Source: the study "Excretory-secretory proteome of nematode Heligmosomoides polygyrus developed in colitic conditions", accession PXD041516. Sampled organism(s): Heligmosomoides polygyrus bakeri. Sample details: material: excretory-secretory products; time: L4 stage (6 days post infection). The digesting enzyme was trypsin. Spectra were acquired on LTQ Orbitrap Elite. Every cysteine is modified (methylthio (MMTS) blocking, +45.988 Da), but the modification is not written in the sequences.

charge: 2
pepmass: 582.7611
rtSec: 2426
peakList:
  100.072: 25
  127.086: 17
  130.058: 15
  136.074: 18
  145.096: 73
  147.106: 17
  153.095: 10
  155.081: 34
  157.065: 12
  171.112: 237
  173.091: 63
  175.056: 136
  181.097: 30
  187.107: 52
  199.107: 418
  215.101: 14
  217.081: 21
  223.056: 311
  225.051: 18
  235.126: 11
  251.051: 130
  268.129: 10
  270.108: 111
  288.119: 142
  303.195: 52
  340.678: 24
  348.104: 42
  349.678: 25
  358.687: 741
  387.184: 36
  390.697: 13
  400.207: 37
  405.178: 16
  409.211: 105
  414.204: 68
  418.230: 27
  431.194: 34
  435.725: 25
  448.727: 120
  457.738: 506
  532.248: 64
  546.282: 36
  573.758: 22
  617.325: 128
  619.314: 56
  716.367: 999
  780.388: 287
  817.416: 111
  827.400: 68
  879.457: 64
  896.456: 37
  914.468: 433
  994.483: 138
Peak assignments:
mz,ion
619.314,y(6)
716.367,y(7) +P
358.687,y(7)^2
817.416,y(8) +T
409.211,y(8)^2
914.468,y(9) +P
457.738,y(9)^2
251.051,b(2) +TC
348.104,b(3) +P
400.207,y(8)-H2O^2
896.456,y(9)-H2O
223.056,a(2)
573.758,parent-H2O^2
171.112,internal-PT-CO
181.097,internal-PT-H2O
199.107,internal-PT
387.184,internal-TPST
Match: TCPTPSTQAGR, probability 80%
Precursor neutral mass: 1163.508 Da